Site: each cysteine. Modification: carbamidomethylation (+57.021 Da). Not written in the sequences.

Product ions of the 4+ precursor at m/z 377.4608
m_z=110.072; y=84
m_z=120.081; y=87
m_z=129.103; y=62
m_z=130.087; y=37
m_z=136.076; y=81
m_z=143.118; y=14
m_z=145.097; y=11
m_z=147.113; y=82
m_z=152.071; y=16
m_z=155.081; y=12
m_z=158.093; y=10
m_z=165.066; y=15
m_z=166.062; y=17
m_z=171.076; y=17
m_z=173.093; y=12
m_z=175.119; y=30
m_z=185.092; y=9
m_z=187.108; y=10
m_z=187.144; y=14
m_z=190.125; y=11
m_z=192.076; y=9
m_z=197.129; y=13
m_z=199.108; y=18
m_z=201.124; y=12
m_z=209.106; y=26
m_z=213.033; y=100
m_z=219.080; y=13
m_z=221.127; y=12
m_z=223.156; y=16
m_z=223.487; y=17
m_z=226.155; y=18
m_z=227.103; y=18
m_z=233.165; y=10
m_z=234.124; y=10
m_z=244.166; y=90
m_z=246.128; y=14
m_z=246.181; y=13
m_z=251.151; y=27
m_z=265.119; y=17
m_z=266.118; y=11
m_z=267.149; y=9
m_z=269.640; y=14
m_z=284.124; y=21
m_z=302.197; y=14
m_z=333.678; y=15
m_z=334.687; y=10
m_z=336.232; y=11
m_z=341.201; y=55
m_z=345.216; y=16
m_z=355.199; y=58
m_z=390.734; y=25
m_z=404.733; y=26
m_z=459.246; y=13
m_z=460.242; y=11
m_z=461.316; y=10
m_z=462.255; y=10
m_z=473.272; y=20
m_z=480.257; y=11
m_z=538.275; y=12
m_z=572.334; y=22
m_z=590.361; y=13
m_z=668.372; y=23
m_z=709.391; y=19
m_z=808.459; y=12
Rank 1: AHIHIHVPEGATPK
Match confidence: 99%
Lower-ranked matches: none
Modifications: none
Elemental formula: C68H107N21O18
Theoretical neutral mass: 1505.8103 Da
Error: +2.5 ppm
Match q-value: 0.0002
Source protein: Lon protease homolog, mitochondrial (lonp-1, O44952)
Location: 861-874
Organism: Caenorhabditis elegans
Measured neutral mass: 1505.814 Da
Residues the ladder does not order: A1-H2, I3-H4, P8-E9, G10-A11
Labelled peaks:
147.113 → y1
244.166 → y2
345.216 → y3
473.272 → y5
209.106 → b2
459.246 → b4
572.334 → b5
709.391 → b6
355.199 → b6++
808.459 → b7
404.733 → b7++
129.103 → y1-H2O
130.087 → y1-NH3
226.155 → y2-H2O
284.124 → int PEG
110.072 → imm H

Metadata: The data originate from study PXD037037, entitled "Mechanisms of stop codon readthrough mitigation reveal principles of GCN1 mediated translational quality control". Species in the dataset: Caenorhabditis elegans and Homo sapiens. Cleavage enzyme: trypsin. Instrument: Q Exactive HF (fragmentation by HCD).